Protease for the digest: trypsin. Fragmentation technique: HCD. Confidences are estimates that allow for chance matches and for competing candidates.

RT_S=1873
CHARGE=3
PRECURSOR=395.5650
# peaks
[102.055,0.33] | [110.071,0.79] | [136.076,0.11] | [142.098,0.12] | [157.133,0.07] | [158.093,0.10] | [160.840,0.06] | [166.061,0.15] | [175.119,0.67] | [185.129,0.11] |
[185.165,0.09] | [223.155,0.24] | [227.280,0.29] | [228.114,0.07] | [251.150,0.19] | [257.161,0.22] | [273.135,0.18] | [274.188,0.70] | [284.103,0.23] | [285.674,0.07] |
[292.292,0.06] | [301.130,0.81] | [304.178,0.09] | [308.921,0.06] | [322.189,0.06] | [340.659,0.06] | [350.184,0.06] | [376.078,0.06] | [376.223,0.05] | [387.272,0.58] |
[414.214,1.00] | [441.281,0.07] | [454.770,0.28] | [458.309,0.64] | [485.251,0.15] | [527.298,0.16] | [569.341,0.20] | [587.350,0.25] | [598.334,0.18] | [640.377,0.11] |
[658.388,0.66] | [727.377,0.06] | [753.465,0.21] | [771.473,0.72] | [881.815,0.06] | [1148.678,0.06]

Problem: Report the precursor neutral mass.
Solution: Multiplying (m/z − 1.00728) by 3 gives a neutral mass of 1183.673 Da.

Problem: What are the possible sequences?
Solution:
  LYHIAEALVR: 99%

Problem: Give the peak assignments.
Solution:
- y1, 175.119
- y2, 274.188
- y3, 387.272
- y4, 458.309
- y5, 587.350
- y6, 658.388
- y7, 771.473
- y8(2+), 454.770
- b3, 414.214
- b4, 527.298
- b5, 598.334
- b6, 727.377
- y1-NH3, 158.093
- y2-NH3, 257.161
- y4-NH3, 441.281
- y5-H2O, 569.341
- y6-H2O, 640.377
- y7-H2O, 753.465
- internal IA-CO, 157.133
- internal IA, 185.129
- internal HI-CO, 223.155
- internal HI, 251.150
- internal YH-CO, 273.135
- internal YH, 301.130
- internal HIA, 322.189
- internal YHIA, 485.251
- E immonium, 102.055
- H immonium, 110.071
- Y immonium, 136.076

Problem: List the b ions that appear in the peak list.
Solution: b3, b4, b5 and b6.

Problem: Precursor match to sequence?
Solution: The calculated value is m/z 395.5644, and the resulting error is +1.5 ppm.